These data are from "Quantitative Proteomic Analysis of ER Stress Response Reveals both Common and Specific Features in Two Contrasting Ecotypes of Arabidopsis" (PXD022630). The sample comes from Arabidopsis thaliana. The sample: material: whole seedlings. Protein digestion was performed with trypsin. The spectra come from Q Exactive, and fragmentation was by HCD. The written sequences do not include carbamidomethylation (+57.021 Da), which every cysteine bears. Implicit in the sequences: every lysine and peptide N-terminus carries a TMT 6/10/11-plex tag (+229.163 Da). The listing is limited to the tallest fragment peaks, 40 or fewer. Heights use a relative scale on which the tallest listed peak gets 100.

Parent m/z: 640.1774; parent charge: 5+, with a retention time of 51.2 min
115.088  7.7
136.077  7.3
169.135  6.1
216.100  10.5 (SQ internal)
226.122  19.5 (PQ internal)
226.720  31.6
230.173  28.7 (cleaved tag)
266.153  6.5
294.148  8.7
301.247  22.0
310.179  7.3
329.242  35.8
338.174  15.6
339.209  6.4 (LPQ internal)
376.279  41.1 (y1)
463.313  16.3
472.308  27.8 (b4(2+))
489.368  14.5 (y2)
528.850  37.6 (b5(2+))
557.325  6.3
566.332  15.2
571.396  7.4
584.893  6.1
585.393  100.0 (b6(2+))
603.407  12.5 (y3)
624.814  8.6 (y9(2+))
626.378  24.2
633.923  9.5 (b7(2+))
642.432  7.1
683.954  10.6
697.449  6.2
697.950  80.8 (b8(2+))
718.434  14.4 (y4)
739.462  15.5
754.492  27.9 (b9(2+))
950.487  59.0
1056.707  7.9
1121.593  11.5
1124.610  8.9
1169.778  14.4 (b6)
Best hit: KLQDILPQIISQLGPDNM(ox)DNLK, probability 99%
Mods: oxidation on M18
Chemical formula: C133[13C]12H245N32[15N]3O42S
Mass error: +11.3 ppm
Share of listed intensity explained: 56%
Bonds covered: 11 of 21
Precursor neutral mass: 3195.851 Da
Order not shown by the fragments: K1-D4, I10-L13, G14-M18